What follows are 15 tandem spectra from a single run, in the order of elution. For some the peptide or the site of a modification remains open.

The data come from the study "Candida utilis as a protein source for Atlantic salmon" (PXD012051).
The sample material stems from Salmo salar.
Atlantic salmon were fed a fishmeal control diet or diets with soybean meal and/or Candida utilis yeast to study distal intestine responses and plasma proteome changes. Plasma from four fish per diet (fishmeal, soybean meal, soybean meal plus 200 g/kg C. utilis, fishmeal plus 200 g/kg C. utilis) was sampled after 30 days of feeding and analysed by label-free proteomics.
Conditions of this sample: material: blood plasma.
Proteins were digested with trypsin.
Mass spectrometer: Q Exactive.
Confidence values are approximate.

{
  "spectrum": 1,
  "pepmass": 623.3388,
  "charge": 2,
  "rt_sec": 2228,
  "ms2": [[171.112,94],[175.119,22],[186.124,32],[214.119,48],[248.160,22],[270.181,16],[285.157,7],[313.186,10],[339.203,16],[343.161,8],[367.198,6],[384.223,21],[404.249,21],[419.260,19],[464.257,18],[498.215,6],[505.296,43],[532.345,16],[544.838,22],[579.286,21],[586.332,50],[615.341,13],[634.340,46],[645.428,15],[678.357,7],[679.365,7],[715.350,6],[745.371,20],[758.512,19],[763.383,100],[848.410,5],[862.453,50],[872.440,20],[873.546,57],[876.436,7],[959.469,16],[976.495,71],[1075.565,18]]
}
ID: VAVNVEETK(fo)TK
Estimated probability: 0.90
Precursor error: +1.5 ppm
Share of listed intensity explained: 65%
Labelled peaks: 763.383 y6, 171.112 b2, 976.495 y8, 862.453 y7, 214.119 int. VN, 634.340 y5, 505.296 y4, 186.124 int. VN-CO, 248.160 y2, 404.249 y3, 384.223 b4, 745.371 y6-H2O, 1075.565 y9, 270.181 b3, 959.469 y8-NH3, 313.186 int. VNV, 343.161 int. NVE, 285.157 int. AVN, 367.198 b4-NH3

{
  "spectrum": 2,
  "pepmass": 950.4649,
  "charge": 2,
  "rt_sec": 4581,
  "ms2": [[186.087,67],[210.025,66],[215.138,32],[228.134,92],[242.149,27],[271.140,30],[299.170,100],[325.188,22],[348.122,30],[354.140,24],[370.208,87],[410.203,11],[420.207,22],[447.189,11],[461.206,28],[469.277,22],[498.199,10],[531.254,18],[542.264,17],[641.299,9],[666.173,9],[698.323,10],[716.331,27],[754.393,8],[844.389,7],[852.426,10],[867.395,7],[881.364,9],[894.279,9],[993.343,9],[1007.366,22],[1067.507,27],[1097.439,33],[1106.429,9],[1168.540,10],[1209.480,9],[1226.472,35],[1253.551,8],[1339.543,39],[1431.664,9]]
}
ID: VQAAVGPMTESLGQGQGQAA
Estimated probability: 0.90
Precursor error: -0.2 ppm
Share of listed intensity explained: 43%
From protein: Apolipoprotein A-II (LOC106605687, A0A1S3RYP1)
Location: 93-112
Peptide ends: one end was not made by the enzyme
Labelled peaks: 299.170 b3, 228.134 b2, 370.208 b4, 271.140 y3-H2O, 242.149 int. AAV, 716.331 y8, 469.277 b5, 325.188 int. AVGP, 531.254 y6, 1431.664 y15, 754.393 b8

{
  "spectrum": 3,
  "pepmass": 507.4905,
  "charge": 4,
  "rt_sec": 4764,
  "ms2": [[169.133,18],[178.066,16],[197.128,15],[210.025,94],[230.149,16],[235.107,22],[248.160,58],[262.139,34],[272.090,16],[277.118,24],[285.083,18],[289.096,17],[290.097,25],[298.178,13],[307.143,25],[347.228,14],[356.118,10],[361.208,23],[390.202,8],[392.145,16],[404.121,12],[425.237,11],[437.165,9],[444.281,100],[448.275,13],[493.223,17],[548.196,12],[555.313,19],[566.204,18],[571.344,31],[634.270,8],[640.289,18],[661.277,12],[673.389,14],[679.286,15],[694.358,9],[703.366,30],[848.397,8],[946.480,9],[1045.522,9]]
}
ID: SSDFELLC(cam)QDGTTQPVTK selected as M+1
Estimated probability: 0.98
Share of listed intensity explained: 44%
Labelled peaks: 444.281 y4, 248.160 y2, 290.097 b3, 555.313 y5-NH3, 566.204 b5, 230.149 y2-H2O, 392.145 int. DFE, 272.090 b3-H2O, 679.286 b6, 673.389 y6, 347.228 y3, 548.196 b5-H2O, 404.121 int. C(cam)QD, 661.277 b6-H2O, 946.480 y9, 437.165 b4, 390.202 int. FEL

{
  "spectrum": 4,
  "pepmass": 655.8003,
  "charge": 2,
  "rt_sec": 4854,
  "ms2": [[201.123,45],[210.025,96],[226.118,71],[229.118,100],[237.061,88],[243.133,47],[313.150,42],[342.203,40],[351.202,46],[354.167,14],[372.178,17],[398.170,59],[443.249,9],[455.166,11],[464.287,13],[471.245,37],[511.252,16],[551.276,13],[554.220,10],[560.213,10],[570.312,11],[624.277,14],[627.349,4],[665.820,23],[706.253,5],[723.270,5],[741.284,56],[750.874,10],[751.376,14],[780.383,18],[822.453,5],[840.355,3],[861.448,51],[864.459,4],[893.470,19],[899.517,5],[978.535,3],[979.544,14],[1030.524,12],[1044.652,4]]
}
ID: VEIEVPQSC(cam)SY
Estimated probability: 0.75
Labelled peaks: 229.118 b2, 741.284 y6, 201.123 a2, 313.150 int. PQS, 342.203 b3, 471.245 b4, 372.178 int. EIE, 354.167 int. EIE-H2O, 570.312 b5, 560.213 int. PQSC(cam)S, 443.249 a4, 723.270 y6-H2O, 840.355 y7

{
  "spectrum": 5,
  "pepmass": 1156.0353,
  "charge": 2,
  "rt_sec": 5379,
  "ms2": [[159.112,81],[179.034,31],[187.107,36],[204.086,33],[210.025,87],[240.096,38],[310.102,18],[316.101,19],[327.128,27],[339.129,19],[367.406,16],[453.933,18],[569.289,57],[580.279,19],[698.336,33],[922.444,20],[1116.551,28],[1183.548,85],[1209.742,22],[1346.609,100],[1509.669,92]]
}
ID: SVEQSGTLYYNELEESYTAK
Estimated probability: 0.90
Precursor error: +0.9 ppm
Share of listed intensity explained: 57%
From protein: ferroxidase (cp, A0A1S3KL83)
Location: 525-544
Peptide ends: one end was not made by the enzyme
Labelled peaks: 1346.609 y11, 1509.669 y12, 1183.548 y10, 159.112 a2, 569.289 y5, 187.107 b2, 698.336 y6, 922.444 y8-H2O

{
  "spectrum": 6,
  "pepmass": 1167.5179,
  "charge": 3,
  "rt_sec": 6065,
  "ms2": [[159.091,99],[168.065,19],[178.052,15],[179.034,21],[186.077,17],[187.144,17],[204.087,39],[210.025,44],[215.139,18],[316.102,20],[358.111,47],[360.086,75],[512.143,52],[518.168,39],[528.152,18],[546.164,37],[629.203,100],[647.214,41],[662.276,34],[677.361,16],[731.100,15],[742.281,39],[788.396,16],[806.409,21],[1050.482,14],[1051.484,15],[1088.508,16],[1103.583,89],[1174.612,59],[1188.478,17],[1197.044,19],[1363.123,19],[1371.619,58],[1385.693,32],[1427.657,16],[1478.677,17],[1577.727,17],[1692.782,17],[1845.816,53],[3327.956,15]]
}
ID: C(pyrocam)DTWTINSFADGESKIDC(cam)QDAPTVEEC(cam)IKK
Estimated probability: 0.40
Labelled peaks: 629.203 b5-H2O, 159.091 immonium W, 1103.583 y9, 360.086 b3, 1174.612 y10, 647.214 b5, 742.281 b6-H2O, 518.168 a4, 546.164 b4, 806.409 y6, 1197.044 y21++, 528.152 b4-H2O, 215.139 int. TI, 1692.782 y14, 1577.727 y13, 187.144 int. TI-CO, 677.361 y5, 788.396 y6-H2O, 1427.657 y25++

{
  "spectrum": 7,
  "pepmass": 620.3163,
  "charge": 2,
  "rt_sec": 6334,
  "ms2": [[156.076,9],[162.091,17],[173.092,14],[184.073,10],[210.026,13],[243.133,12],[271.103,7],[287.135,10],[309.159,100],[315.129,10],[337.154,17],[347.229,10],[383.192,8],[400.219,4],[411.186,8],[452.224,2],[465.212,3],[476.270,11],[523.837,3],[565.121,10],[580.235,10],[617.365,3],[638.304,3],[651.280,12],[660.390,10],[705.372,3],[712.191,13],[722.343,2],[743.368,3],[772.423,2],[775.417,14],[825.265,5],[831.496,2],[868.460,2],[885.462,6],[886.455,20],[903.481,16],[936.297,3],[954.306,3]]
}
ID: (+26)-YFQDAIETVK
Estimated probability: 0.75
Labelled peaks: 309.159 a2, 886.455 y8-NH3, 337.154 b2, 162.091 a1, 903.481 y8, 775.417 y7, 651.280 b5, 243.133 int. IE, 476.270 y4, 660.390 y6, 347.229 y3, 580.235 b4, 315.129 int. QDA, 885.462 y8-H2O, 465.212 b3

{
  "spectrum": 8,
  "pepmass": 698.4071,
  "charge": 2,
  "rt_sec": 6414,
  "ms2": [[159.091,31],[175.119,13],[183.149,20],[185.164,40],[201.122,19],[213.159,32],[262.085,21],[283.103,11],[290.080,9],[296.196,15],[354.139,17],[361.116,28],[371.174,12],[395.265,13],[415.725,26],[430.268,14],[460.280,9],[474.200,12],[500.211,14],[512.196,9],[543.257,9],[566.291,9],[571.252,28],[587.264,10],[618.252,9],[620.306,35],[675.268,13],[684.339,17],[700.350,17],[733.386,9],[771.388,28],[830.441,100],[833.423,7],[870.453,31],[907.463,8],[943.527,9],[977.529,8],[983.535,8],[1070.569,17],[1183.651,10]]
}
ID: LVLSIVALN(-nh3)DEVK
Estimated probability: 0.70
Labelled peaks: 185.164 a2, 213.159 b2, 870.453 y8, 771.388 y7, 1070.569 y10, 700.350 y6, 395.265 b4-H2O, 587.264 y5, 1183.651 y11, 983.535 y9

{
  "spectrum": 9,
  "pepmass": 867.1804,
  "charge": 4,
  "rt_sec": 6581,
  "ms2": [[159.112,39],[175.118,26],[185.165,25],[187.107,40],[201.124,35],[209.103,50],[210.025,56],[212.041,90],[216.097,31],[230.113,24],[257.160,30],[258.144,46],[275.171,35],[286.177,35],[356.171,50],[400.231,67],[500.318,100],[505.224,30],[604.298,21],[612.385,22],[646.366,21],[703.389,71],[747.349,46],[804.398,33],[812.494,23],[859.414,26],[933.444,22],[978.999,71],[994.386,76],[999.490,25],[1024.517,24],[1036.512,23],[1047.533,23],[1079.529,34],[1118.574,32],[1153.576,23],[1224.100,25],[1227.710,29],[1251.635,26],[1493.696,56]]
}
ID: SVVLDQANNFQAMTQLVIPEGD(-h2o)HFVDDPKQK
Estimated probability: 0.10
Other possibilities: SVVLDQANNFQAMTQLVIPEGDHFVD(-h2o)DPKQK, probability 0.10; SVVLDQANNFQAMTQLVIPEGDHFVDD(-h2o)PKQK, probability 0.10
Labelled peaks, taking the likeliest candidate: 500.318 y4, 1493.696 y13, 747.349 y13++, 258.144 y2-NH3, 187.107 b2, 159.112 a2, 275.171 y2, 286.177 b3, 257.160 y2-H2O, 1024.517 y18++

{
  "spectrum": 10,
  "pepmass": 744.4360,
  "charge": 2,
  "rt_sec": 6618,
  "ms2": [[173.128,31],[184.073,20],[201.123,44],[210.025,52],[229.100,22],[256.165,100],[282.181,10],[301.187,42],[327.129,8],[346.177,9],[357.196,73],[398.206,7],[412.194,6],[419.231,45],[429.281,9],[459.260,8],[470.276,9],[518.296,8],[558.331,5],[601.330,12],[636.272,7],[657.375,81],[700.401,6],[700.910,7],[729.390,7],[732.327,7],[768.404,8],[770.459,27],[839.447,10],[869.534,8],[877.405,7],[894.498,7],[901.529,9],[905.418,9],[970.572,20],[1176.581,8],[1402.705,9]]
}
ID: (carb)-VLYVTVIPMKPGK
Estimated probability: 0.85
Precursor error: -0.5 ppm
Share of listed intensity explained: 71%
From protein: Complement C3 (LOC106569365, A0A1S3LZ12)
Location: 885-897
Labelled peaks: 256.165 b2, 657.375 y6, 357.196 int. PMK, 419.231 b3, 201.123 int. VT, 301.187 y3, 173.128 int. VT-CO, 770.459 y7, 229.100 int. PM, 970.572 y9, 601.330 b5-H2O, 429.281 y4, 470.276 int. IPMK, 518.296 b4, 869.534 y8, 700.401 b6-H2O

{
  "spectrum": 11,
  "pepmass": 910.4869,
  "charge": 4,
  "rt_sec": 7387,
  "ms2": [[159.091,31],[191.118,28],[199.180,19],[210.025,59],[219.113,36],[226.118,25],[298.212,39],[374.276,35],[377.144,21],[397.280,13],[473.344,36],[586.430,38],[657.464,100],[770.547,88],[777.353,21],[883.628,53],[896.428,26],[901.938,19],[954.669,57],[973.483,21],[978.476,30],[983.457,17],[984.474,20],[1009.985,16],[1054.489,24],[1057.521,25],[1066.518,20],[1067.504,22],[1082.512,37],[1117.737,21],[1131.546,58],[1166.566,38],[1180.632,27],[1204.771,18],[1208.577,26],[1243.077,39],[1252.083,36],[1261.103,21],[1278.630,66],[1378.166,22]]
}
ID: FASPQLDHWPVPGGHQYTLEATSYALLALVKVK selected as M+2
Estimated probability: 0.98
Share of listed intensity explained: 67%
Labelled peaks: 657.464 y6, 770.547 y7, 1278.630 b11, 954.669 y9, 883.628 y8, 298.212 int. ALL, 1166.566 b21++, 586.430 y5, 1082.512 b9, 1252.083 b23-NH3++, 473.344 y4, 219.113 b2, 374.276 y3, 159.091 immonium W, 191.118 a2, 1208.577 b22-NH3++, 896.428 b8, 1057.521 b19-H2O++, 226.118 int. PQ, 1117.737 y10, 1066.518 b19++, 1204.771 y11, 1009.985 b18++, 397.280 int. LALV

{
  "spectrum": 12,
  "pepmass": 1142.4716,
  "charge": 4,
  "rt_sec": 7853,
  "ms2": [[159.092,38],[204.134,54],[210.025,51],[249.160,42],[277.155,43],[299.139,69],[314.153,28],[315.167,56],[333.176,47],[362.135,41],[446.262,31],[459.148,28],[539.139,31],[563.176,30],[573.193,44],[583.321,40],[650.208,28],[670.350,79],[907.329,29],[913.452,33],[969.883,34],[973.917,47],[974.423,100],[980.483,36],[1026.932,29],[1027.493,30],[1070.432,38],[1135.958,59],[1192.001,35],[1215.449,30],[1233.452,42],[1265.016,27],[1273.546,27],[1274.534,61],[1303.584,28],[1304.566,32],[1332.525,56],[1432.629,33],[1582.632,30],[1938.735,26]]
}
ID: YYSC(cam)GPFGC(cam)WAVNNNDDIYLM(ox)SLNQDC(cam)QNNGWSHIEGK plus an aluminium ion in place of three protons (+23.958 Da), site not determined
Estimated probability: 0.35
Labelled peaks: 670.350 y6, 299.139 a2, 315.167 y3-H2O, 204.134 y2, 333.176 y3, 583.321 y5, 1070.432 y18-H2O++, 159.092 immonium W, 913.452 y8, 446.262 y4, 1027.493 y9, 459.148 int. NNDD

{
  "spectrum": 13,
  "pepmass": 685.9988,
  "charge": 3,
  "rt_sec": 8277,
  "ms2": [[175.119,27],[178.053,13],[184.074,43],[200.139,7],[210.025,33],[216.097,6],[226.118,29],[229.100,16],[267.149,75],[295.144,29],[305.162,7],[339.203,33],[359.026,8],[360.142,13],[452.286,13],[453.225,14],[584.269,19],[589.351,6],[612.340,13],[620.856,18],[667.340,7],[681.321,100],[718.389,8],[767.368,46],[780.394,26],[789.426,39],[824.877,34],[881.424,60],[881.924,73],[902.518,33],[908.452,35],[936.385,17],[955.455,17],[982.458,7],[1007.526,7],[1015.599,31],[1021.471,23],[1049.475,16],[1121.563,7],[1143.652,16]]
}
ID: FFIDNYNIVQVPMMFR plus a sodium ion in place of a proton (+21.982 Da), site not determined
Estimated probability: 0.90
From protein: Protein Z-dependent protease inhibitor (serpina10b, A0A1S3SPJ9)
Location: 214-229
Labelled peaks: 681.321 y5, 267.149 a2, 881.924 y14++ isotope, 881.424 y14++, 908.452 y7, 824.877 y13++, 295.144 b2, 175.119 y1, 780.394 y6, 1021.471 a8, 584.269 y4, 936.385 b7, 1049.475 b8, 229.100 int. PM, 453.225 y3, 360.142 int. PMM, 1007.526 y8, 305.162 y2-NH3

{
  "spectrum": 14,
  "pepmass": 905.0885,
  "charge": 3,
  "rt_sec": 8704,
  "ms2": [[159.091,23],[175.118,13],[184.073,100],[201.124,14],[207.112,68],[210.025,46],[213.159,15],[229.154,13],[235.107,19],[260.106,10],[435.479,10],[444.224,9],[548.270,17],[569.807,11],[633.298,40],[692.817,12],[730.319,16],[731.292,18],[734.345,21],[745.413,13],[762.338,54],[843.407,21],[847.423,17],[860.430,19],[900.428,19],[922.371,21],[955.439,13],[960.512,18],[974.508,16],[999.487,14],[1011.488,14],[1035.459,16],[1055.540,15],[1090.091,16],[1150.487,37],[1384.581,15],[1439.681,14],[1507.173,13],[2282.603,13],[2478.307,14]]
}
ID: IVPSPDWFLGVDSFDLC(cam)EGDQWK selected as M+3
Estimated probability: 0.90
Share of listed intensity explained: 30%
From protein: Spondin-2 (SPON2, B5X2X5)
Location: 159-181
Labelled peaks: 762.338 y6, 633.298 y5, 1150.487 y9, 159.091 immonium W, 922.371 y7, 1035.459 y8, 730.319 int. PSPDWF, 1055.540 b9, 213.159 b2, 1384.581 y11, 444.224 y3-NH3

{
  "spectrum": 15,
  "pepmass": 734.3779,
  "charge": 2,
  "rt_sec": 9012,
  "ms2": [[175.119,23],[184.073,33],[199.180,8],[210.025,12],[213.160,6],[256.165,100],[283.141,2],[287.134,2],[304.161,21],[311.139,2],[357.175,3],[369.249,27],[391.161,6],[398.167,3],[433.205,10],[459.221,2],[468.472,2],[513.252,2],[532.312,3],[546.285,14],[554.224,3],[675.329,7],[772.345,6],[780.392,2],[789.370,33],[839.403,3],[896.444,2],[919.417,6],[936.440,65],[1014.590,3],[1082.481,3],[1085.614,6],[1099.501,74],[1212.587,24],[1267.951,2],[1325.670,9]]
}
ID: (carb)-VLLYFNEIEER
Estimated probability: 0.85
Precursor error: +0.5 ppm
Share of listed intensity explained: 84%
From protein: Complement C4 (LOC106573398, A0ABM3EVL7)
Location: 1504-1514
Labelled peaks: 256.165 b2, 1099.501 y8, 936.440 y7, 789.370 y6, 369.249 b3, 1212.587 y9, 175.119 y1, 304.161 y2, 546.285 y4, 433.205 y3, 1325.670 y10, 675.329 y5, 772.345 y6-NH3, 919.417 y7-NH3, 391.161 int. FNE, 1082.481 y8-NH3, 554.224 int. YFNE, 532.312 b4, 357.175 int. NEI, 311.139 int. YF, 283.141 int. YF-CO, 287.134 y2-NH3